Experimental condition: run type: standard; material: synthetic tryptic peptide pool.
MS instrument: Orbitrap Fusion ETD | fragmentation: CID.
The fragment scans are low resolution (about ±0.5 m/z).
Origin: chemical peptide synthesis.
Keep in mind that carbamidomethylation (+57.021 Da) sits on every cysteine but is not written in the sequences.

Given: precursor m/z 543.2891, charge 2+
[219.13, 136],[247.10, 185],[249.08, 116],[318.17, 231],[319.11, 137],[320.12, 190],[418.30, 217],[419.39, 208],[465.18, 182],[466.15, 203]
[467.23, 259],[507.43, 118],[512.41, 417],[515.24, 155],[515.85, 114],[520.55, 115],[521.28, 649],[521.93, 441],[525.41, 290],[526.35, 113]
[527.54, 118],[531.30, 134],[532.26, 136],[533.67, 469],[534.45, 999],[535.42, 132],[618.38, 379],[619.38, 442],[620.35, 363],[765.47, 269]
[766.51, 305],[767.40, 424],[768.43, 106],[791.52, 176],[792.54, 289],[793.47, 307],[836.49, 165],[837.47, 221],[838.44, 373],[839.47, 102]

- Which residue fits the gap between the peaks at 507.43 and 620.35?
  They sit 112.92 apart, and that matches leucine or isoleucine (L/I) (residue mass 113.08).

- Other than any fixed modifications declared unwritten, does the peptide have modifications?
  No.

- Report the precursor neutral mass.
  1084.564 Da, obtained as 2 × (m/z − 1.00728).

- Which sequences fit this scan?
  RHGDLSTATK (secure)

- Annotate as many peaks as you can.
  parent-H2O^2	534.45
b7	767.40
b8	838.44
y6	620.35
y8	792.54
b4	466.15
y9^2	465.18
y5	507.43
b7 M+1	768.43
b8 M+1	839.47

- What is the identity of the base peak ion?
  The signal at m/z 534.45 is annotated parent-H2O^2: the whole peptide after loss of water.